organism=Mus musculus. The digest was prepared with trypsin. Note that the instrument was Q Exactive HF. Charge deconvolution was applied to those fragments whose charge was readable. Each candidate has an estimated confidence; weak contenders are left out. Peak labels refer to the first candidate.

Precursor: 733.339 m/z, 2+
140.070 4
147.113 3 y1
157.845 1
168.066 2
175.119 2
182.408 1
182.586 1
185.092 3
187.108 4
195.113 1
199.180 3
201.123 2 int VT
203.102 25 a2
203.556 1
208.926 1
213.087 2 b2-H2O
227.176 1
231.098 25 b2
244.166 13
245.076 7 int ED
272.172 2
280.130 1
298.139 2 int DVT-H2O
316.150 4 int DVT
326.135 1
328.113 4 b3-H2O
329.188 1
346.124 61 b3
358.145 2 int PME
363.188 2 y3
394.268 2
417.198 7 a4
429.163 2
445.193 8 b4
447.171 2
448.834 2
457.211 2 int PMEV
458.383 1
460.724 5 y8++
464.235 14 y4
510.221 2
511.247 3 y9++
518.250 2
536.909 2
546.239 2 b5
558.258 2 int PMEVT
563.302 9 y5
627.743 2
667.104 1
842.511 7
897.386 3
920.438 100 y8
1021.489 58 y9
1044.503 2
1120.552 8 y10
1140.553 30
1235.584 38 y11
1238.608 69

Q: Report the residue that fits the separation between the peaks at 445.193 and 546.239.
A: Delta = 101.046; match: threonine (T) (residue mass 101.048).

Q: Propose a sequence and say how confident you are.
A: TEDVTPMEVTSEK
Certainty: 99%

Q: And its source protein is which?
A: Nuclear factor of activated T-cells 5 (Nfat5, Q9WV30), residues 603 to 615.

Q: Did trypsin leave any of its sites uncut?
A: No missed cleavages.

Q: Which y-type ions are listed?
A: y1, y3, y4, y5, y8, y9, y10 and y11.

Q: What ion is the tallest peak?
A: The ion at m/z 920.438 is y8, corresponding to the last 8 residues (PMEVTSEK), charge 1+.